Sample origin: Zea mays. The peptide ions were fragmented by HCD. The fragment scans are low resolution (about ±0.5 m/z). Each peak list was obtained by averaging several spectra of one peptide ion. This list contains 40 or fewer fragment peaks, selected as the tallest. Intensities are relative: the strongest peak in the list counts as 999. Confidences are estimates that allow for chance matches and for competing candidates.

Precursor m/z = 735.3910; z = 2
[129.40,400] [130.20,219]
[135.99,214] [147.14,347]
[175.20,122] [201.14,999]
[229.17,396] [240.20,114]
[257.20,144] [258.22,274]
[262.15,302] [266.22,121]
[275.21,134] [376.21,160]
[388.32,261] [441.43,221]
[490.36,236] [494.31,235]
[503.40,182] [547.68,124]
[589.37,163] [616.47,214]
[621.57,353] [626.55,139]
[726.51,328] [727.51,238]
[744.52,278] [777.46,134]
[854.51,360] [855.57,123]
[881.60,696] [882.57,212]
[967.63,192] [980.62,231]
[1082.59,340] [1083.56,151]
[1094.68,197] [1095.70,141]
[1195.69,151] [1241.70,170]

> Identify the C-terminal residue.
Lysine, K.

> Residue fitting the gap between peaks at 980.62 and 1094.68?
The gap amounts to 114.06; the matching residue is asparagine (N) at residue mass 114.04.

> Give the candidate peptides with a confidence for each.
DIFNVHQLDLQK
Probability correct: 99%

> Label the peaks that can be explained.
147.14 is y1, 275.21 is y2, 388.32 is y3, 503.40 is y4, 616.47 is y5, 744.52 is y6, 881.60 is y7, 441.43 is y7 2+, 980.62 is y8, 1094.68 is y9, 1241.70 is y10, 621.57 is y10 2+, 229.17 is b2, 376.21 is b3, 490.36 is b4, 589.37 is b5, 854.51 is b7, 967.63 is b8, 1082.59 is b9, 1195.69 is b10, 257.20 is y2-H2O, 258.22 is y2-NH3, 201.14 is a2, 726.51 is prec-H2O 2+, 855.57 is b7 iso1, 882.57 is y7 iso1, 1083.56 is b9 iso1, 1095.70 is y9 iso1

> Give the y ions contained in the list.
y1, y2, y3, y4, y5, y6, y7, y8, y9 and y10.

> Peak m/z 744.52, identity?
m/z 744.52 is y6: the last 6 residues (QLDLQK), charge 1+.